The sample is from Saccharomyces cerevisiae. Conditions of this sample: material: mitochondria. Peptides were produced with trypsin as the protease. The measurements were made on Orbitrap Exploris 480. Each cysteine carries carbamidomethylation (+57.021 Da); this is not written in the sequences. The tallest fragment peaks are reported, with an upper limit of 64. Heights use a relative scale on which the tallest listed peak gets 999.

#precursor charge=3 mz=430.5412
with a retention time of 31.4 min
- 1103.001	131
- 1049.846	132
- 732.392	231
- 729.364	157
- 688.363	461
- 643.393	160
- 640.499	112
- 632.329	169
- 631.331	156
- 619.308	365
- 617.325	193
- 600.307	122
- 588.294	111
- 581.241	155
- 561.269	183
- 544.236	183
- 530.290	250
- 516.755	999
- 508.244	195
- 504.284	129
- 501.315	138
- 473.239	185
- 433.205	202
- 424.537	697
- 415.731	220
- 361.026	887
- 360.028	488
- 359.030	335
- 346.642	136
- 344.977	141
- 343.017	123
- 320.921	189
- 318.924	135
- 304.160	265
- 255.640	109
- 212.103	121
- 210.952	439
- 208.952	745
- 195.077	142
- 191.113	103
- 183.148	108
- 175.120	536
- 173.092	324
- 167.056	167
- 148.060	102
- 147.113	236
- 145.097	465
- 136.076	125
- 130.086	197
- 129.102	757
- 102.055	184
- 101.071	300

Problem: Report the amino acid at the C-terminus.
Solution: Residue: arginine (R).

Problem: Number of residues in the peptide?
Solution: A total of 10 residues.

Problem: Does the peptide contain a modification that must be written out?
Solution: Yes: deamidation on N4.

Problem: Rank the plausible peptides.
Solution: QESN[Deamidated]RIQEER
Confidence in the match: confident
Not ruled out: nothing close

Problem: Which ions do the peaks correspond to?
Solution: {"a1": 101.071, "Imm-E": 102.055, "y1": 175.120, "y2": 304.160, "y6^2": 415.731, "p-H2O^3": 424.537, "y3": 433.205, "y7^2": 473.239, "y8-NH3^2": 508.244, "y8^2": 516.755, "y4-NH3": 544.236, "y4": 561.269, "b6": 729.364}

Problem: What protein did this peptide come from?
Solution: Mitochondrial inner membrane m-AAA protease component YTA12 (YTA12, P40341), residues 114 to 123.

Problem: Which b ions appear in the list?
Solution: b6.

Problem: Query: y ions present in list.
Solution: y1, y2, y3, y4, y6, y7 and y8.